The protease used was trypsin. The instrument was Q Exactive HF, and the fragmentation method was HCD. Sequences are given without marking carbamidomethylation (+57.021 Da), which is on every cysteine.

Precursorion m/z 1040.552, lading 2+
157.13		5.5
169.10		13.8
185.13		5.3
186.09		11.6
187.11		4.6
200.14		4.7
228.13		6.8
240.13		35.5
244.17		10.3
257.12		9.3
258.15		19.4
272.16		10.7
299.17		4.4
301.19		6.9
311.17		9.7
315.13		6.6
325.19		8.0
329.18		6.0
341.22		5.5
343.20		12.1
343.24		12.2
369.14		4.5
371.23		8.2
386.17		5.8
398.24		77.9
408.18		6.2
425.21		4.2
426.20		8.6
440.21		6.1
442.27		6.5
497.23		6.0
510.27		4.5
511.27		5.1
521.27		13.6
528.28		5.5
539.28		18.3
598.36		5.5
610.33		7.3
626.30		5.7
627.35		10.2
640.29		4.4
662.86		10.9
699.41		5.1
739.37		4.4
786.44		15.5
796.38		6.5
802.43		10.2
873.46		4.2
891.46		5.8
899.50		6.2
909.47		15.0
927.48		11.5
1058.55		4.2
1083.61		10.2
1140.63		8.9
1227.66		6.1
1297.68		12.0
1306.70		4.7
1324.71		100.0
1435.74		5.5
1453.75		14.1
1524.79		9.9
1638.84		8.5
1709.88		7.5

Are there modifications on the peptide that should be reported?
No, there is none to report.

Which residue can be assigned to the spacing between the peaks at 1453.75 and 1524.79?
The gap amounts to 71.04; the matching residue is alanine (A) at residue mass 71.04.

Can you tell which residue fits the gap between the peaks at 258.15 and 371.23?
The spacing comes out at 113.08. That corresponds to leucine or isoleucine (L/I), residue mass 113.08.

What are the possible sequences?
{"VSAIANAEPSGPSISTSIPGPK": "99%"}

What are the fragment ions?
244.17: y2
301.19: y3
398.24: y4
598.36: y6
699.41: y7
786.44: y8
1083.61: y11
1140.63: y12
1227.66: y13
1324.71: y14
662.86: y14++
1453.75: y15
1524.79: y16
1638.84: y17
1709.88: y18
187.11: b2
258.15: b3
371.23: b4
442.27: b5
627.35: b7
1306.70: y14-H2O
1435.74: y15-H2O
169.10: b2-H2O
240.13: b3-H2O
539.28: b6-NH3
610.33: b7-NH3
739.37: b8-NH3
343.24: a4
157.13: int AI-CO
185.13: int AI
186.09: int AN
257.12: int ANA
272.16: int SAI
299.17: int IAN
315.13: int NAE
343.20: int SAIA
386.17: int ANAE
426.20: int PSGPS